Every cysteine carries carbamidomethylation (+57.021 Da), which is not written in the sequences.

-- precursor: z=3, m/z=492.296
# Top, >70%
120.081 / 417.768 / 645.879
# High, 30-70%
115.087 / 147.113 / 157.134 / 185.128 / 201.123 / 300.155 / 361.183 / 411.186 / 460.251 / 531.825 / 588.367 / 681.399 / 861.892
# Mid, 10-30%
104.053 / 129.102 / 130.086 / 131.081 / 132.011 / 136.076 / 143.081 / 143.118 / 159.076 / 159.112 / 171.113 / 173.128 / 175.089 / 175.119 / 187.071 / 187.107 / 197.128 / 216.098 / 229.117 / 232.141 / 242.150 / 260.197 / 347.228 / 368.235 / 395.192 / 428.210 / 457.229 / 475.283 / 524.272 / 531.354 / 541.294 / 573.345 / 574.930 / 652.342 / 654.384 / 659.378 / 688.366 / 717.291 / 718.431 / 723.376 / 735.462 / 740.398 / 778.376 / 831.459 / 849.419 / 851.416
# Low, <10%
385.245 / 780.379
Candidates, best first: {"IADIIDVPLPRPR": 0.99}
Molecular formula: C67H115N19O18 | Matched intensity: 35% | Bond coverage: 8 of 12 | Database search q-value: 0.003 | Specificity: one end was not made by the enzyme | Order not fixed by the main ion series: P8-P12
Matched peaks: a2 (157.134) | y1 (175.119) | b2 (185.128) | b3 (300.155) | y6^2 (368.235) | y7^2 (417.768) | internal DIID (457.229) | y8^2 (475.283) | y9^2 (531.825) | y10^2 (588.367) | y11^2 (645.879) | y12^2 (681.399) | y6-NH3 (718.431) | y6 (735.462)

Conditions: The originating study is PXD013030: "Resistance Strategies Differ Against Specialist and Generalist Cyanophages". Conditions of this sample: organism: Synechococcus; treatment: cyanophage infection. The peptides come from proteins digested with trypsin. These are HCD spectra acquired on Q Exactive.